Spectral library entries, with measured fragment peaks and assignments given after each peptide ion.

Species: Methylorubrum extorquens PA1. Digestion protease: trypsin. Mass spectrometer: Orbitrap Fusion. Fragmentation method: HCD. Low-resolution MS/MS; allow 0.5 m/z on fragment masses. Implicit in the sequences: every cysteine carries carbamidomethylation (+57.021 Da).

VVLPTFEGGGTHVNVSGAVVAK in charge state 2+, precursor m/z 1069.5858
129.17; 46 y1-H2O
130.16; 45
147.20; 64 y1
171.26; 69 a2
199.10; 193 b2
200.11; 50
212.10; 62
218.24; 53 y2
317.17; 89 y3
475.15; 52
499.65; 72
516.39; 46
526.50; 65 y6-H2O
544.54; 64 y6
598.69; 40
631.46; 81 y7
677.13; 48 y15++
692.70; 58
699.90; 53
706.76; 181
746.38; 47
752.15; 68
756.02; 78
783.31; 42
805.78; 82
812.06; 45
815.45; 52
816.23; 60
823.70; 53
844.55; 58 y9
845.77; 46
849.06; 48
862.05; 48
866.82; 43
899.59; 58
905.04; 77
911.86; 73
914.34; 999 y19++
915.11; 134
923.26; 44
961.63; 61
970.48; 90 y20++
971.24; 258
972.11; 43
998.40; 67
1020.90; 49
1025.75; 43
1026.73; 46
1036.05; 44
1060.83; 99 parent-H2O++
1061.55; 45
1080.63; 49 y11
1169.98; 56
1195.65; 42 b12
1220.56; 88 y13-H2O
1227.01; 156
1238.70; 43 y13
1303.00; 66
1341.51; 42
1352.76; 111 y15
1353.74; 44 y15 13C
1482.99; 56
1510.72; 64
1513.81; 64
Match probability: 0.99

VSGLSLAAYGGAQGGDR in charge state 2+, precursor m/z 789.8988
129.17; 497
175.11; 468 y1
226.05; 368
244.17; 393 b3
255.13; 265
327.26; 327
329.18; 414
345.16; 324
381.10; 259
398.12; 392
404.07; 520 y4
412.22; 437
413.26; 292
416.35; 268 a5
444.36; 284 b5
445.21; 294
511.26; 347
513.27; 296
515.54; 436
525.08; 292
529.34; 490
563.21; 259
566.38; 357
583.34; 249
586.19; 444
602.74; 418
614.16; 393
622.21; 325
642.48; 268 y7-H2O
643.53; 287
651.12; 414
654.48; 300
660.33; 646 y7
676.62; 283
677.54; 393
680.92; 260
687.46; 322
697.66; 274
717.37; 937 y8
718.35; 481 y8 13C
719.44; 521
747.09; 506
758.50; 308
763.97; 532
772.41; 624
781.50; 700
829.96; 277
880.55; 938 y9
881.58; 591 y9 13C
886.70; 341
896.60; 311
920.38; 441
921.28; 263
925.25; 282
951.50; 999 y10
952.32; 697 y10 13C
954.56; 282
1022.69; 459 y11
1023.59; 743
1030.55; 283
1078.73; 253
1100.24; 345
1135.71; 314 y12
1223.65; 428
Match probability: 0.99